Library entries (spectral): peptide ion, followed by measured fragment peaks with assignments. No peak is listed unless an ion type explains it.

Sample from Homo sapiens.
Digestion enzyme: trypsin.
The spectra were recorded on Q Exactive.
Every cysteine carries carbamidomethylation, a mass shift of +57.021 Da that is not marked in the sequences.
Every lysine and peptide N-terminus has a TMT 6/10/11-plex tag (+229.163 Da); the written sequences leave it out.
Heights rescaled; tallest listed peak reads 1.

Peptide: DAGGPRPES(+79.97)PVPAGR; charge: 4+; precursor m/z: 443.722
112.0867 | 0.07 "imm R-NH3"
141.1019 | 0.17 "internal PA-CO"
158.0920 | 0.15 "y1-NH3"
169.0967 | 0.12 "internal PA"
175.1186 | 0.22 "y1"
200.6183 | 0.17 "y4 2+"
215.1135 | 0.08 "y2-NH3"
226.1180 | 0.05 "internal PAG"
230.1696 | 0.07 "whole tag"
232.1398 | 0.09 "y2"
254.1604 | 0.11 "internal PR"
286.1501 | 0.08 "y3-NH3"
303.1767 | 0.26 "y3"
345.1962 | 0.23 "b1"
382.2184 | 0.08 "y4-H2O"
383.2033 | 0.16 "y4-NH3"
388.2383 | 0.05 "a2"
392.2180 | 0.24 "b6 2+"
400.2292 | 1.00 "y4"
416.2328 | 0.26 "b2"
440.7442 | 0.06 "b7 2+"
473.2545 | 0.28 "b3"
502.2805 | 0.03 "a4"
505.2653 | 0.12 "b8 2+"
530.2760 | 0.28 "b4"
539.7761 | 0.31 "b9-H3PO4 2+"
588.3032 | 0.06 "b10-H3PO4 2+"
766.4019 | 0.10 "b6-NH3"
How sure: 0.99

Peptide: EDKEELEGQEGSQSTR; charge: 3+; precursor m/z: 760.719
112.0866 | 0.11 "imm R-NH3"
158.0923 | 0.26 "y1-NH3"
175.1189 | 0.73 "y1"
186.0872 | 0.07 "internal GQ"
230.1700 | 1.00 "whole tag"
259.1398 | 0.12 "y2-NH3"
273.1190 | 0.08 "internal GSQ"
276.1667 | 0.13 "y2"
331.2167 | 0.17 "a1"
346.1719 | 0.12 "y3-NH3"
359.2131 | 0.18 "b1"
363.1983 | 0.16 "y3"
474.2390 | 0.62 "b2"
480.7737 | 0.19 "b4 2+"
545.2936 | 0.35 "b5 2+"
601.8382 | 0.10 "b6 2+"
616.3505 | 0.07 "internal KEE"
635.3104 | 0.43 "y6"
666.3591 | 0.23 "b7 2+"
694.8698 | 0.15 "b8 2+"
758.8994 | 0.13 "b9 2+"
764.3551 | 0.16 "y7"
892.4133 | 0.08 "y8"
903.9553 | 0.13 "y14 2+"
949.4315 | 0.43 "y9"
1078.4714 | 0.25 "y10"
1191.5601 | 0.13 "y11"
1320.6008 | 0.08 "y12"
How sure: 0.99

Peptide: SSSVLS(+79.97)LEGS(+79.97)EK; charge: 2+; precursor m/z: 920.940
230.1696 | 1.00 "whole tag"
289.2065 | 0.05 "a1"
317.2015 | 0.14 "b1"
376.2749 | 0.27 "y1"
404.2336 | 0.09 "b2"
463.2679 | 0.05 "a3"
473.2542 | 0.14 "b3-H2O"
477.2334 | 0.07 "y6-H2O 2+"
491.2646 | 0.20 "b3"
505.3177 | 0.09 "y2"
562.3396 | 0.09 "a4"
574.3423 | 0.04 "y3-H3PO4"
590.3323 | 0.22 "b4"
631.3616 | 0.18 "y4-H3PO4"
703.4199 | 0.06 "b5"
760.4069 | 0.07 "y5-H3PO4"
772.4405 | 0.16 "b6-H3PO4"
873.4828 | 0.05 "y6-H3PO4"
885.5172 | 0.03 "b7-H3PO4"
1014.5561 | 0.05 "b8-H3PO4"
How sure: 0.99

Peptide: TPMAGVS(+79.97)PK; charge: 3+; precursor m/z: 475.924
157.0970 | 0.10 "internal GV"
201.1054 | 0.05 "internal PM-CO"
229.1005 | 0.04 "internal PM"
230.1698 | 0.73 "whole tag"
237.1675 | 0.27 "y2 2+"
271.6780 | 0.07 "y3-H3PO4 2+"
303.2224 | 0.21 "a1"
321.2119 | 0.03 "y4-H3PO4 2+"
331.2172 | 1.00 "b1"
357.1587 | 0.03 "internal PMAG"
376.2750 | 0.73 "y1"
400.2747 | 0.04 "a2"
410.2598 | 0.03 "b2-H2O"
428.2694 | 0.04 "b2"
473.3278 | 0.52 "y2"
531.3152 | 0.25 "a3"
542.3491 | 0.13 "y3-H3PO4"
559.3102 | 0.66 "b3"
602.3527 | 0.13 "a4"
630.3471 | 0.24 "b4"
641.4163 | 0.06 "y4-H3PO4"
659.3735 | 0.05 "a5"
687.3683 | 0.36 "b5"
698.4373 | 0.11 "y5-H3PO4"
769.4751 | 0.06 "y6-H3PO4"
How sure: 0.99

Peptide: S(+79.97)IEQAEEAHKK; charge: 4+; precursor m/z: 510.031
110.0710 | 0.40 "imm H"
173.0918 | 0.06 "internal AE-CO"
201.0865 | 0.07 "internal AE"
230.1696 | 0.86 "whole tag"
290.8681 | 0.11 "y3 3+"
367.2695 | 0.42 "y2 2+"
376.2747 | 0.50 "y1"
397.1675 | 0.30 "b1"
412.2746 | 1.00 "b2-H3PO4"
435.7986 | 0.52 "y3 2+"
471.3172 | 0.46 "y4 2+"
526.8333 | 0.10 "y5-H2O 2+"
535.8385 | 0.33 "y5 2+"
541.3170 | 0.40 "b3-H3PO4"
591.3543 | 0.16 "y6-H2O 2+"
600.3599 | 0.26 "y6 2+"
611.2990 | 0.10 "a3"
635.8782 | 0.20 "y7 2+"
639.2931 | 0.46 "b3"
669.3754 | 0.25 "b4-H3PO4"
733.5321 | 0.08 "y2"
740.4119 | 0.10 "b5-H3PO4"
767.3513 | 0.23 "b4"
838.3861 | 0.06 "b5"
869.4560 | 0.05 "b6-H3PO4"
How sure: 0.99

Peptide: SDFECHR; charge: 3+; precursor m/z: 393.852
110.0711 | 0.44 "imm H"
112.0867 | 0.08 "imm R-NH3"
120.0806 | 0.93 "imm F"
133.0427 | 0.06 "imm C(cam)"
156.5924 | 0.03 "y2 2+"
157.1079 | 0.03 "y1-H2O"
158.0921 | 0.09 "y1-NH3"
175.1186 | 0.47 "y1"
228.0939 | 0.03 "y3-NH3 2+"
230.1697 | 0.32 "whole tag"
289.2069 | 0.05 "a1"
294.1666 | 0.02 "y2-H2O"
295.1508 | 0.05 "y2-NH3"
298.0962 | 0.09 "internal CH"
312.1772 | 0.12 "y2"
317.2016 | 0.13 "b1"
414.2173 | 0.04 "b2-H2O"
432.2283 | 1.00 "b2"
455.1809 | 0.03 "y3-NH3"
472.2076 | 0.18 "y3"
551.3014 | 0.10 "a3"
579.2965 | 0.10 "b3"
583.2401 | 0.06 "y4-H2O"
601.2497 | 0.06 "y4"
680.3442 | 0.04 "a4"
708.3384 | 0.03 "b4"
How sure: 0.99